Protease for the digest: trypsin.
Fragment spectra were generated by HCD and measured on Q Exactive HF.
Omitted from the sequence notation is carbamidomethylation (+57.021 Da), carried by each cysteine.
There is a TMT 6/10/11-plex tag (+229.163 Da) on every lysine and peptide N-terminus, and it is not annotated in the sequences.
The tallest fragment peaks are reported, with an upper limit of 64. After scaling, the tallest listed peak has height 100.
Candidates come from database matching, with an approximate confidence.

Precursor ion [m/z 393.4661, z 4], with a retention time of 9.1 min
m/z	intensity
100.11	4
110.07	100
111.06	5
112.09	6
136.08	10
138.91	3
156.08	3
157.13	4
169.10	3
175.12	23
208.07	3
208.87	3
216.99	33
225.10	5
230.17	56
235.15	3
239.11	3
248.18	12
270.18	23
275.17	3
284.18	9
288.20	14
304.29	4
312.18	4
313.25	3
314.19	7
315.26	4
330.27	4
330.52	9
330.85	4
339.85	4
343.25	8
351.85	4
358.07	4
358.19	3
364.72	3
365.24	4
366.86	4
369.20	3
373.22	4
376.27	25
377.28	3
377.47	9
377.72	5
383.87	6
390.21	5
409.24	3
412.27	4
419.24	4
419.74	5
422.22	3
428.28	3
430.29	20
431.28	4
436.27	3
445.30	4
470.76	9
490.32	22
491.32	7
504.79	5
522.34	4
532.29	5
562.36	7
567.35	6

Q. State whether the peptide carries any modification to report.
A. Yes, modified as follows: oxidation on M4.

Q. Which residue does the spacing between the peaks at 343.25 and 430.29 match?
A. The residue mass of serine (S) is 87.03, which matches the gap of 87.04.

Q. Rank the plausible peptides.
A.
1) LSHM(+15.99)ETHNK, 0.99

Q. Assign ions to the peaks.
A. 110.07 -> imm(H) | 230.17 -> whole tag | 275.17 -> b3-H2O++ | 284.18 -> b3++ | 314.19 -> y3++ | 315.26 -> a1 | 343.25 -> b1 | 364.72 -> y4++ | 376.27 -> y1 | 377.47 -> prec-CH4SO++++ | 377.72 -> prec-CH4SO++++ isotope | 412.27 -> b2-H2O | 422.22 -> b5++ | 430.29 -> b2 | 490.32 -> y2 | 567.35 -> b3